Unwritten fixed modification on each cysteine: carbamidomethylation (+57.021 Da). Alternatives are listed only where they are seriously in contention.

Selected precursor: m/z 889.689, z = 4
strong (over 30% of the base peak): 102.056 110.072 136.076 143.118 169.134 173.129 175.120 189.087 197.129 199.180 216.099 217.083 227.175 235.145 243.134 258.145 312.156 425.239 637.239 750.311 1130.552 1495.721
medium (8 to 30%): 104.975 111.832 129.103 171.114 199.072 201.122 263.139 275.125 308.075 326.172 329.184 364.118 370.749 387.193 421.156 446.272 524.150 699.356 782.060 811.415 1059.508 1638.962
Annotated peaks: 175.120 [y1 +R] | 446.272 [y4 +IGT] | 1059.508 [y10] | 1130.552 [y11 +A] | 1495.721 [y14 +HEV] | 217.083 [b2 +SE] | 364.118 [b3 +M[Oxidation]] | 524.150 [b4 +C] | 637.239 [b5 +L] | 750.311 [b6 +I] | 199.072 [b2-H2O] | 189.087 [a2] | 258.145 [SLG internal] | 326.172 [PVE internal] | 421.156 [M[Oxidation]CL internal] | 425.239 [PVEV internal] | 699.356 [PVEVHH internal] | 102.056 [imm E] | 110.072 [imm H]
Ranked matches:
1) SEM[Oxidation]CLILESLGIPVEVHHHEVAGQGQNEIGTR (90%)
Mods: oxidation on M3
Molecular formula: C150H243N45O51S2
Backbone bonds with an ion: 10 of 31
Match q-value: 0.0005
Protein: Glutamine synthetase (glnA1, Q0K990)
Position in protein: 196-227
Species: Cupriavidus necator
Stretches of unproven order: S1-E2, L7-H18, H19-V21, G23-E28, I29-T31

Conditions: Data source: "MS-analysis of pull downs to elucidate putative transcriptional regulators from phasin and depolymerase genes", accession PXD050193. Organism of origin: Cupriavidus necator H16. The sample: strain: Re2058/pCB113 (derived from H16); material: promoter pull-down eluate from crude protein extract; medium: mineral salts medium with canola oil and urea; treatment: promoter DNA pull-down. The digesting enzyme was trypsin. The measurements were made on Q Exactive HF. Charge deconvolution was applied to those fragments whose charge was readable.